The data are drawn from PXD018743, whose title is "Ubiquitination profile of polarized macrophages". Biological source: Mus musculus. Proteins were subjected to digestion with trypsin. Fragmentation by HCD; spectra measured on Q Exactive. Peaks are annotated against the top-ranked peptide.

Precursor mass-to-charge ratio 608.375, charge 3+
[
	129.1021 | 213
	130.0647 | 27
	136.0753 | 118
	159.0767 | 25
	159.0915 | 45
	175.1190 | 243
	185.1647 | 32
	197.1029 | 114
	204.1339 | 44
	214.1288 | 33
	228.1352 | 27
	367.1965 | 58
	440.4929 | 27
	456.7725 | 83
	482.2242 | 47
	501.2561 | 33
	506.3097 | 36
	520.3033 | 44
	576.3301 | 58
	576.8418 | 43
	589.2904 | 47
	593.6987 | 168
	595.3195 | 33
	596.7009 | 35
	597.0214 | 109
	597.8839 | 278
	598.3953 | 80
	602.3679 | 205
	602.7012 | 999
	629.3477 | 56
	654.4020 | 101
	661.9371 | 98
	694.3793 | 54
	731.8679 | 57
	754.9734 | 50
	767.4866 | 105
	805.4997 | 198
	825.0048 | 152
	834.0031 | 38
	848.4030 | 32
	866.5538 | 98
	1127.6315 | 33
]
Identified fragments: {"159.09": "Imm-W", "175.12": "y1", "197.10": "b2-NH3", "214.13": "b2", "228.14": "internal IN", "501.26": "b4", "520.30": "b9^2", "576.84": "b10^2", "597.88": "y10^2", "602.37": "parent-H2O^3", "602.70": "parent-NH3^3", "629.35": "b5", "654.40": "y5-NH3", "661.94": "y11^2", "754.97": "y12^2", "767.49": "y6-NH3", "805.50": "y13^2", "825.00": "b14^2", "866.55": "y7-NH3"}
Candidate peptides:
#1 GRTWKPTLVILRINR	0.99
Mods: none
Elemental formula: C83H143N27O19
Bond coverage: 7 of 14
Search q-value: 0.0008